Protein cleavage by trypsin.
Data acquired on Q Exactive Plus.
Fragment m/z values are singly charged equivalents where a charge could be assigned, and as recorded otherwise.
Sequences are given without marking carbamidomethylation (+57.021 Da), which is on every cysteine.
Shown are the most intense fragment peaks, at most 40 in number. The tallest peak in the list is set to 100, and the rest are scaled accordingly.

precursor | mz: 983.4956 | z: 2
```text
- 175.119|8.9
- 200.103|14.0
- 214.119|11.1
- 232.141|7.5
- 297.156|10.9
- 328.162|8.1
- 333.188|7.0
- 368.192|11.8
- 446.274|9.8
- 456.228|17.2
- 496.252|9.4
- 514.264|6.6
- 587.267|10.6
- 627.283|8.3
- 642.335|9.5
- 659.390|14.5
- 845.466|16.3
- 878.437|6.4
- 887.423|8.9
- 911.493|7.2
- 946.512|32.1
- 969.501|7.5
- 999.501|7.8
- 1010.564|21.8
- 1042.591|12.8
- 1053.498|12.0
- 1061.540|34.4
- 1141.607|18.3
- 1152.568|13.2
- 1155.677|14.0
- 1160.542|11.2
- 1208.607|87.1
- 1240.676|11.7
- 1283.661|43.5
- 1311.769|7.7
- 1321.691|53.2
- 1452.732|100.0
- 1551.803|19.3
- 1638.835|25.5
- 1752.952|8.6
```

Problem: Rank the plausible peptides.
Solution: AGAQSVMIFDTWGGVLTGR
How sure: 99%

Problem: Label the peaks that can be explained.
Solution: 175.119 -> y1, 200.103 -> b3, 214.119 -> int. GGV, 232.141 -> y2, 328.162 -> b4, 333.188 -> y3, 446.274 -> y4, 496.252 -> b6-H2O, 514.264 -> b6, 659.390 -> y7, 845.466 -> y8, 946.512 -> y9, 1061.540 -> y10, 1208.607 -> y11, 1321.691 -> y12, 1452.732 -> y13, 1551.803 -> y14, 1638.835 -> y15

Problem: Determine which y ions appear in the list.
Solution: y1, y2, y3, y4, y7, y8, y9, y10, y11, y12, y13, y14 and y15.

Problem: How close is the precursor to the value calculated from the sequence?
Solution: Calc. m/z 983.4962, error -0.6 ppm.

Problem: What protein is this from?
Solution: Uroporphyrinogen decarboxylase (hemE, A0A7H8UA90), residues 199 to 217 (not unique: other genes encoding it, 1).

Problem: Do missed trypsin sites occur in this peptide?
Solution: There are none.